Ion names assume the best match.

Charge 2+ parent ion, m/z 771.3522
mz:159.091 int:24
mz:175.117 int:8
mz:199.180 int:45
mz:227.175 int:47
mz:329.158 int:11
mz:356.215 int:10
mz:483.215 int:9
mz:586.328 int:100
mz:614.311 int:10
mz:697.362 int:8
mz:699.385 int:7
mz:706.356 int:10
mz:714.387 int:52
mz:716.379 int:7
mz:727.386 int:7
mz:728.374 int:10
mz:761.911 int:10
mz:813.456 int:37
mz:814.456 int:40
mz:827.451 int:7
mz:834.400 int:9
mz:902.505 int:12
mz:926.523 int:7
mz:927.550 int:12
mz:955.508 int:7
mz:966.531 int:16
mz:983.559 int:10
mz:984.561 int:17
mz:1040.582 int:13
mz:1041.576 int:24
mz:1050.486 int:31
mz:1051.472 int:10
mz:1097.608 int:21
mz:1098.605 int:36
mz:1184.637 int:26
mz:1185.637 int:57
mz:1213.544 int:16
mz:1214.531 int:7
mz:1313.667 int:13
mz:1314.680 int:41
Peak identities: 159.09 (W immonium), 175.12 (y1), 329.16 (b3), 706.36 (y6), 834.40 (y7), 1050.49 (y9), 1213.54 (y10)
Match: AAWYSEQASIEMR - more likely than not, 70%

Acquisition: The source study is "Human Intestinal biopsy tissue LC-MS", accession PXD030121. Sample species: Homo sapiens. Conditions of this sample: material: colon biopsy tissue; clinical group: severe ulcerative colitis; treatment: none (no infliximab history). The digestion used trypsin. The instrument was Orbitrap Exploris 480, and the fragmentation method was HCD.